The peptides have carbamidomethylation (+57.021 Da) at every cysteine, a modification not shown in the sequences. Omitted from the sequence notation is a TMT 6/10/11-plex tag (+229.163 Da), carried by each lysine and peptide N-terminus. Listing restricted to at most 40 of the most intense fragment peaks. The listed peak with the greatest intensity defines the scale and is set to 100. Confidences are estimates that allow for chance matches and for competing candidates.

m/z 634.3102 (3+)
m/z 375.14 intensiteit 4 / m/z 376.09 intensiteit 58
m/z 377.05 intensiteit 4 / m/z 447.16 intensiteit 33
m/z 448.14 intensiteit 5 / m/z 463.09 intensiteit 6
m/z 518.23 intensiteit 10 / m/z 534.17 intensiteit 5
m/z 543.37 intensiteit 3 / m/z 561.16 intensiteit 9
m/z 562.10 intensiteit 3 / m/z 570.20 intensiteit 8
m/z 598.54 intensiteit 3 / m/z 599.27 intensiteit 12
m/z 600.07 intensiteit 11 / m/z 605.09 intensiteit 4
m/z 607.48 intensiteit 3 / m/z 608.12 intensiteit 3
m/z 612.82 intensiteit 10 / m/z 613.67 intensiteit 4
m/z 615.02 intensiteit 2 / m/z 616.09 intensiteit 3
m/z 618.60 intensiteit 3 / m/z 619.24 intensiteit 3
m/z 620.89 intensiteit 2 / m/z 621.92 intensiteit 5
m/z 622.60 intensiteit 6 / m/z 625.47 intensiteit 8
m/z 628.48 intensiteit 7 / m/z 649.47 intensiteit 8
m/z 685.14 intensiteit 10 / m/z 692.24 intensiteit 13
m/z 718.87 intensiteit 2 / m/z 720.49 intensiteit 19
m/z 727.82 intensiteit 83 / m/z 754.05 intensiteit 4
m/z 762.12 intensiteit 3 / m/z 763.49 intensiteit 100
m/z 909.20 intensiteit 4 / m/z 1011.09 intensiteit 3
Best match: WGFCETEEDAAK [very high]
Mods: only the fixed ones; Monoisotopic mass: 1899.9079 Da; Precursor error: +0.5 ppm; Share of listed intensity explained: 67%; Bonds covered: 5 of 11; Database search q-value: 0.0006; Protein: Protein sel-1 homolog 1 (Sel1l, Q9Z2G6); Precursor neutral mass: 1899.909 Da
Peak labels: 376.09 is y1, 377.05 is y1 isotope, 447.16 is y2, 448.14 is y2 isotope, 518.23 is y3, 561.16 is y8++ or b7-H2O++, 570.20 is b7++, 692.24 is b9++, 727.82 is b10++, 763.49 is b11++, 909.20 is b5

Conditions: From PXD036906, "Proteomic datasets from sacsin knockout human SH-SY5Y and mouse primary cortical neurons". Species sampled: Mus musculus. The digesting enzyme was trypsin. Fragmented using CID. Expect fragment mass errors of up to 0.5 m/z.